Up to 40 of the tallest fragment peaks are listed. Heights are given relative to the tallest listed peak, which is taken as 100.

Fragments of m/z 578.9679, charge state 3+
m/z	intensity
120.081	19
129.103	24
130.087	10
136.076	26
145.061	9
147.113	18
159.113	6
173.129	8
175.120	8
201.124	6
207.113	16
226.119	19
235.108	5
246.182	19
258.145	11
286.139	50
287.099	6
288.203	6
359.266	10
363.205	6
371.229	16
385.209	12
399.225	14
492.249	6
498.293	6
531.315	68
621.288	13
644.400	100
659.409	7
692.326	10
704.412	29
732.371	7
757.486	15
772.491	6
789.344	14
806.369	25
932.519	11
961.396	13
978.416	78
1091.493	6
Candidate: KAYEEAND[Carbamidomethyl]LLGDIVK
Probability: 90%
Formula: C76H123N19O27; Bond coverage: 11 of 14; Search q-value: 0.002; Taxon: Sordaria macrospora; Precursor neutral mass: 1733.882 Da
Annotated peaks:
ion	m/z
y1	147.113
y2	246.182
y3	359.266
y5	531.315
y6	644.400
y7	757.486
b3	363.205
b4	492.249
b5	621.288
b6	692.326
b7	806.369
b8	978.416
b9	1091.493
y1-H2O	129.103
y1-NH3	130.087
b7-NH3	789.344
b8-NH3	961.396
internal-AY-CO	207.113
internal-AY	235.108
internal-D[Carbamidomethyl]L-CO	258.145
internal-D[Carbamidomethyl]L	286.139
internal-ND[Carbamidomethyl]	287.099
internal-GDIV	385.209
internal-D[Carbamidomethyl]LL	399.225
imm. Y	136.076

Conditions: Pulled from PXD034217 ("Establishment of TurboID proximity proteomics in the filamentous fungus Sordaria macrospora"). In terms of species, the sample is from Sordaria macrospora. The sample: material: mycelium; medium: Sordaria Westergaard's medium with 50 nM biotin and 40 mg/L arginine; time: 4 days growth; treatment: biotin boost 10 µM, 30 min; extract: biotin affinity purification (Strep-Tactin). Digestion was done with trypsin. Note that the instrument was Q Exactive HF. These are deconvoluted peaks, so an ion of higher charge, the precursor included, can appear at its 1+ m/z.